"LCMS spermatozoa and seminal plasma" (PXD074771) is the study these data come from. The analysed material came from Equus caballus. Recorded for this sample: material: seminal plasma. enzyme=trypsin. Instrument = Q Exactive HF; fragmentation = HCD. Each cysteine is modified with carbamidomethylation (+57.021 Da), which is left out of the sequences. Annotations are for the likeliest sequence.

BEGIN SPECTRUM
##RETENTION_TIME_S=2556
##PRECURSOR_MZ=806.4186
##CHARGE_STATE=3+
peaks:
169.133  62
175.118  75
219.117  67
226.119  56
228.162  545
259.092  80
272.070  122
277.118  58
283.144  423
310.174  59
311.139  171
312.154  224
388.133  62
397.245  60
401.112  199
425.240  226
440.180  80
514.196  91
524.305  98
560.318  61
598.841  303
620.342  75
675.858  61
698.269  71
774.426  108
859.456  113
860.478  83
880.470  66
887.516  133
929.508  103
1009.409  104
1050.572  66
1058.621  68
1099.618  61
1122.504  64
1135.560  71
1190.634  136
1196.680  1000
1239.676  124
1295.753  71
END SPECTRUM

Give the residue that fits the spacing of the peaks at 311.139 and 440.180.
Observed difference: 129.041. Matching residue: glutamate (E). Residue mass: 129.043.

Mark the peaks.
259.092 int. EE; 277.118 int. FE; 283.144 a2+; 310.174 y2+; 311.139 b2+; 312.154 int. PVD; 388.133 int. EEE; 425.240 int. PVDL; 440.180 b3+; 524.305 int. PVDLV; 560.318 y4+; 598.841 y10++; 698.269 b5+; 860.478 y15++; 929.508 y7+; 1009.409 b8+; 1099.618 y9+; 1122.504 b9+; 1196.680 y10+; 1295.753 y11+

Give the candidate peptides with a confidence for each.
YFEEEPVDLVPGIQIQHLYK
Probability: 99%
Alternative assignments: none

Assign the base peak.
m/z 1196.680 corresponds to y10+, i.e. the last 10 residues (PGIQIQHLYK), charge 1+.

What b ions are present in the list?
b2, b3, b5, b8 and b9.

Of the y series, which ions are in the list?
y2, y4, y7, y9, y10, y11 and y15.

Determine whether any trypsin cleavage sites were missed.
No site was missed.